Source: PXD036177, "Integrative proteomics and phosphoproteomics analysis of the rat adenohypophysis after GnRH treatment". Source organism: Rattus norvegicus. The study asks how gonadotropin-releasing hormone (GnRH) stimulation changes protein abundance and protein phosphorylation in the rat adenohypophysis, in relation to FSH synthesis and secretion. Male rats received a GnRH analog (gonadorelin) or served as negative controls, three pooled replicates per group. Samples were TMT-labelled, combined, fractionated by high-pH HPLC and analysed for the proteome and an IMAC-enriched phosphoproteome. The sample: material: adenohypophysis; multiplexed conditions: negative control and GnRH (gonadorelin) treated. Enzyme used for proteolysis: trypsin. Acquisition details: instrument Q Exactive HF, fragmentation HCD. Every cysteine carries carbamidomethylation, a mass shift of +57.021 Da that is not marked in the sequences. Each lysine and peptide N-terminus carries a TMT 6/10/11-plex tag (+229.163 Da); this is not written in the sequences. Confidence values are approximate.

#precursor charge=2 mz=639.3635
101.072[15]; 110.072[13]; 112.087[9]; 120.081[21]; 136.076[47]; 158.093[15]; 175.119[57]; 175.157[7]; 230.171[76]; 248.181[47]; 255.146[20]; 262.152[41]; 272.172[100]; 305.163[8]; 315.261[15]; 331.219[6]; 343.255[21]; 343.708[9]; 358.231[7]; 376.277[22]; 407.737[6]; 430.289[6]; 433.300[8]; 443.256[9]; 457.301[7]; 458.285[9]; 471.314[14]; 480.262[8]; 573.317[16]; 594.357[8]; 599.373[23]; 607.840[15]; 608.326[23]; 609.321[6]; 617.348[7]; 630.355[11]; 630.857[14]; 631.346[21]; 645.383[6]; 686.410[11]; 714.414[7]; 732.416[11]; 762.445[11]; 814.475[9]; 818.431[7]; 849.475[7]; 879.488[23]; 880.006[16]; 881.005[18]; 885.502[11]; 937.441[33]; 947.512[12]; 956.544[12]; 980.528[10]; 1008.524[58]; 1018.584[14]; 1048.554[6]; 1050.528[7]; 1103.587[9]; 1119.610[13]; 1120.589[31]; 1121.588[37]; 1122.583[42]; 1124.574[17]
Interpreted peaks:
ion	m/z
y1	175.119
y8	947.512
b1	331.219
b3	573.317
b4	686.410
b5	814.475
b6	885.502
b7	956.544
b8	1103.587
y1-NH3	158.093
y2-NH3	305.163
parent-H2O²⁺	630.355
parent-NH3²⁺	630.857
imm(Q)	101.072
imm(R-NH3)	112.087
imm(F)	120.081
intact tag	230.171
Assignment: TNQIQAAFR (0.99)
PTMs: only the fixed ones
Precursor error: +2.6 ppm
Matched intensity: 26%
Bonds covered: 7 of 8
Termini: one end was not made by the enzyme